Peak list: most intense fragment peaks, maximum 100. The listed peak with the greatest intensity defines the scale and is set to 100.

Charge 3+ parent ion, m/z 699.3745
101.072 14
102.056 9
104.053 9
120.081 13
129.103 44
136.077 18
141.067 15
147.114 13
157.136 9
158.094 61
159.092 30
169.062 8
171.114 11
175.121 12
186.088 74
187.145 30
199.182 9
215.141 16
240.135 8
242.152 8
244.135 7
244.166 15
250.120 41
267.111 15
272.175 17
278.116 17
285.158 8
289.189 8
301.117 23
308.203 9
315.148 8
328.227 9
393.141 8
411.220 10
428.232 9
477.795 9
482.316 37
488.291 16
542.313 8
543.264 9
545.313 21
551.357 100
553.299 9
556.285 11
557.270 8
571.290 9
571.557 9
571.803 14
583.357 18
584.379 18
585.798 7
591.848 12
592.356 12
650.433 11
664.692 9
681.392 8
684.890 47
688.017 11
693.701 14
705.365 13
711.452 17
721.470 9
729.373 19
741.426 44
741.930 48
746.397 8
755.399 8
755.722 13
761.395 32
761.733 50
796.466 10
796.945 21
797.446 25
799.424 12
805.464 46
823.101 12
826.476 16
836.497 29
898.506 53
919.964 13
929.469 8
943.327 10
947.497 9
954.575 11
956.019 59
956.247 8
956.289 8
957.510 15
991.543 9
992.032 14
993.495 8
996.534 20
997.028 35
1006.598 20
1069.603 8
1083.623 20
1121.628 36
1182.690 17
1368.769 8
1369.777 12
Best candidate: NADWQLWVEKDKTPLPR
Confidence: confident
Modifications: none | Theoretical neutral mass: 2095.0851 Da | Error: +7.9 ppm | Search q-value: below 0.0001 | Measured neutral mass: 2095.102 Da
Fragment assignments: immonium Q (101.072), immonium E (102.056), a(2)+ (158.094), immonium W (159.092), b(2)-NH3+ (169.062), y(1)+ (175.121), b(2)+ (186.088), y(2)+ (272.175), b(3)+ (301.117), internal WQL (428.232), y(8)++ (477.795), y(4)+ (482.316), y(9)++ (542.313), internal DWQL (543.264), y(5)+ (583.357), y(10)++ (591.848), y(11)++ (684.890), parent-NH3+++ (693.701), y(6)+ (711.452), y(12)++ (741.426), y(12)++ M+1 (741.930), y(13)-H2O++ (796.466), y(13)-NH3++ (796.945), y(13)-NH3++ M+1 (797.446), y(13)++ (805.464), y(7)+ (826.476), y(14)++ (898.506), y(15)-NH3++ (947.497), y(8)+ (954.575), y(15)++ (956.019), y(16)++ (991.543), y(9)+ (1083.623), y(10)+ (1182.690), y(11)+ (1368.769), y(11)+ M+1 (1369.777)

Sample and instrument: The protein sample was treated with trypsin for digestion. Spectra were recorded on Orbitrap Exploris 480 using HCD fragmentation.